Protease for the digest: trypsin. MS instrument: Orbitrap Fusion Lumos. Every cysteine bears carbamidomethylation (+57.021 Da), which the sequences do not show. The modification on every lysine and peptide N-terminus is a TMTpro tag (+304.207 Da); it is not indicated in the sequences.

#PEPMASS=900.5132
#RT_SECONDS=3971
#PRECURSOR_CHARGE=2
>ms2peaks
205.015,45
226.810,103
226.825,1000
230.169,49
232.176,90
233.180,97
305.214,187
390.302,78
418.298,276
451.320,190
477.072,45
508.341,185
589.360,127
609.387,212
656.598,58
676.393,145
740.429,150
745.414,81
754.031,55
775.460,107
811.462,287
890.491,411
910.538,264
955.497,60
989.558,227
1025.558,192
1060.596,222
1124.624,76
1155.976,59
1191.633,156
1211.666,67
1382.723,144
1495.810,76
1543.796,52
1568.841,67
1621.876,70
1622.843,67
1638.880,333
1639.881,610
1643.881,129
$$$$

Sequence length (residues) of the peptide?
Length: 12 residues.

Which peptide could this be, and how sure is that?
LGNSVDVAMTGK
Assignment confidence: almost certain

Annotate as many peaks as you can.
{"305.21": "cleaved tag", "390.30": "a1", "418.30": "b1", "451.32": "y1", "508.34": "y2", "589.36": "b3", "609.39": "y3", "676.39": "b4", "740.43": "y4", "775.46": "b5", "811.46": "y5", "890.49": "b6", "910.54": "y6", "989.56": "b7", "1025.56": "y7", "1060.60": "b8", "1124.62": "y8", "1191.63": "b9", "1211.67": "y9", "1382.72": "y11"}

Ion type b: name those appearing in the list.
b1, b3, b4, b5, b6, b7, b8 and b9.

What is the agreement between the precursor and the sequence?
Calculated m/z: 900.5127; error: +0.6 ppm.